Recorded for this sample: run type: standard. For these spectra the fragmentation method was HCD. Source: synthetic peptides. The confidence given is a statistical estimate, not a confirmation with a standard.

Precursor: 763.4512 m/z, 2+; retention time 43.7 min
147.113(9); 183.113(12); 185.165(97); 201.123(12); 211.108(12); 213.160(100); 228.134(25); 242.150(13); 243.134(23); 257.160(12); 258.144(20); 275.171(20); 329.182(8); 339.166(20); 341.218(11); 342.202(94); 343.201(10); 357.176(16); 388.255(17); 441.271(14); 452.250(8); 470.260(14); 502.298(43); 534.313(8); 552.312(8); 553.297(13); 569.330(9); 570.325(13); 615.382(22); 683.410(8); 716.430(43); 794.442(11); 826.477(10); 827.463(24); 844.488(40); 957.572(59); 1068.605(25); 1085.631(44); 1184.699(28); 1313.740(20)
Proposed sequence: VLEVQLQTLNIQK
Confidence in the match: 99%
Elemental formula: C68H120N18O21; Matched intensity: 89%; Bonds covered: 11 of 12; Observed mass: 1524.888 Da; Order not shown by the fragments: V1-L2
Fragment matches:
147.113,y1
185.165,a2
213.160,b2
228.134,internal VQ
242.150,internal QL
243.134,internal LE
257.160,y2-H2O
258.144,y2-NH3
275.171,y2
329.182,internal TLN
339.166,internal EVQ-H2O
341.218,internal VQL
342.202,b3
357.176,internal EVQ
388.255,y3
441.271,b4
470.260,internal LEVQ
502.298,y4
534.313,y9-H2O++
569.330,b5
615.382,y5
716.430,y6
826.477,y7-H2O
827.463,y7-NH3
844.488,y7
957.572,y8
1068.605,y9-NH3
1085.631,y9
1184.699,y10
1313.740,y11